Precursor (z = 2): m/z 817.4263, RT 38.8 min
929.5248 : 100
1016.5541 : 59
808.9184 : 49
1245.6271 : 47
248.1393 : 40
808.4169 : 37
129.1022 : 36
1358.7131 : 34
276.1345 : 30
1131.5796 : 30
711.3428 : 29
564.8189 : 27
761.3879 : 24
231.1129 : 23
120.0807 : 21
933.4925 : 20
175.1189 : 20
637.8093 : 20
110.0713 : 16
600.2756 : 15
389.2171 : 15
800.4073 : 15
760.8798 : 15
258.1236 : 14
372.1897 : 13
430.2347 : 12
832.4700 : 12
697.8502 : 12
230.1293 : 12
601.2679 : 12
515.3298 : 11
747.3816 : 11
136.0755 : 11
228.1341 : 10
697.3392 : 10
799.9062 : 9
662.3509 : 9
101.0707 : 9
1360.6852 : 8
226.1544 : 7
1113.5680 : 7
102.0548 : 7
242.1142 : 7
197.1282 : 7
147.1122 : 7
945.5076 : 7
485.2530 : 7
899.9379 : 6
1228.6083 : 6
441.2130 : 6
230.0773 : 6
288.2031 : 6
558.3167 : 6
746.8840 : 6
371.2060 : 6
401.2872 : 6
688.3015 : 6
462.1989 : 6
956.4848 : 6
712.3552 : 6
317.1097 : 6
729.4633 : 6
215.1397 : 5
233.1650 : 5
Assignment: QFLNDSPCTLNLLR (near certain)
Chemical formula: C71H116N20O22S
Source protein: DNA repair protein RecN (Amuc_0877, B2UQH5)
Protein's organism: Akkermansia muciniphila
Observed mass: 1632.838 Da
Order not shown by the fragments: Q1-F2, T9-L10
Fragment matches: 101.07 is a1 | 120.08 is immonium F | 175.12 is y1 | 197.13 is internal-TL-H2O | 215.14 is internal-TL | 228.13 is internal-LN | 230.08 is internal-ND | 248.14 is a2 | 258.12 is b2-H2O | 276.13 is b2 | 288.20 is y2 | 317.11 is internal-NDS | 371.21 is b3-H2O | 372.19 is b3-NH3 | 389.22 is b3 | 401.29 is y3 | 485.25 is b4-H2O | 515.33 is y4 | 600.28 is b5-H2O | 601.27 is b5-NH3 | 729.46 is y6 | 808.42 is prec-H2O^2+ | 808.92 is prec-H2O^2+ iso1 | 832.47 is y7 | 929.52 is y8 | 1016.55 is y9 | 1113.57 is y10-H2O | 1131.58 is y10 | 1228.61 is y11-NH3 | 1245.63 is y11 | 1358.71 is y12

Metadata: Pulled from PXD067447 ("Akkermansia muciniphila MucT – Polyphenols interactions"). Sample organism: Akkermansia muciniphila ATCC BAA-835. Recorded for this sample: strain: MucT (ATCC BAA-835); material: cells; medium: basal medium; treatment: vehicle control; time: 21 h. Digestion: trypsin. The instrument in this experiment was Orbitrap Exploris 480; ions were fragmented by HCD.